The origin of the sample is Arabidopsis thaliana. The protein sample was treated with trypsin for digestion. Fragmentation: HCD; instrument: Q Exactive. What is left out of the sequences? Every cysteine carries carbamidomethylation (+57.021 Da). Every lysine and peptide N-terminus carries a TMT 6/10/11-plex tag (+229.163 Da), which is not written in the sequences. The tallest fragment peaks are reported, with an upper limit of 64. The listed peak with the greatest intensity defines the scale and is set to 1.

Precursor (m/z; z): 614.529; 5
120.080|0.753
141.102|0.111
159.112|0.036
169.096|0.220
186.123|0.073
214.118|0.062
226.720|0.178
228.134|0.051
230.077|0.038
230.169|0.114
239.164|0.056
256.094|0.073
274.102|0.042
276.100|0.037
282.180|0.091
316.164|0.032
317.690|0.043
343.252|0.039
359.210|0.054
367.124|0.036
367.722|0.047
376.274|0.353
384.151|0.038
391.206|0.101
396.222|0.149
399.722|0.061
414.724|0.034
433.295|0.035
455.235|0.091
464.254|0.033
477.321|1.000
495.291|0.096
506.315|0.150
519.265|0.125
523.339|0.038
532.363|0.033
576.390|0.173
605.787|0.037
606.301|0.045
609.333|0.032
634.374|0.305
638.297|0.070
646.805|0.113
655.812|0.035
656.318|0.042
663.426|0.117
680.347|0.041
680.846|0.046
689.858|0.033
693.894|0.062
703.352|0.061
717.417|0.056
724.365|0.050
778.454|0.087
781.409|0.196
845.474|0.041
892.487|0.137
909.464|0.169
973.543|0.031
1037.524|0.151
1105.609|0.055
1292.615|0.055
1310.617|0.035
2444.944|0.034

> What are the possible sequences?
  LYQM[+15.9949]QQNGTLLFPAINVNDSVTK | very likely

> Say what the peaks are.
376.27 (y1+), 477.32 (y2+), 239.16 (y2++), 576.39 (y3+), 663.43 (y4+), 778.45 (y5+), 892.49 (y6+), 1105.61 (y8+), 693.89 (y11++), 343.25 (b1+), 506.32 (b2+), 634.37 (b3+), 781.41 (b4+), 909.46 (b5+), 1037.52 (b6+), 973.54 (y7-H2O+), 717.42 (b4-CH4SO+), 845.47 (b5-CH4SO+), 1292.62 (b9-NH3+), 141.10 (PA-CO internal), 169.10 (PA internal), 186.12 (NV-CO internal), 214.12 (NV internal), 228.13 (IN internal), 230.08 (ND internal), 276.10 (QM[+15.9949] internal), 282.18 (PAI internal), 316.16 (FPA internal), 396.22 (PAIN internal), 495.29 (PAINV internal), 609.33 (PAINVN internal), 120.08 (imm(F)), 230.17 (tag ion)

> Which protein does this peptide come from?
Adenosylhomocysteinase 1 (SAHH1, O23255), residues 213 to 235; the same sequence is also encoded elsewhere (other genes: 2).

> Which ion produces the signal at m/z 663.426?
m/z 663.426 represents y4+, namely the last 4 residues (SVTK), charge 1+.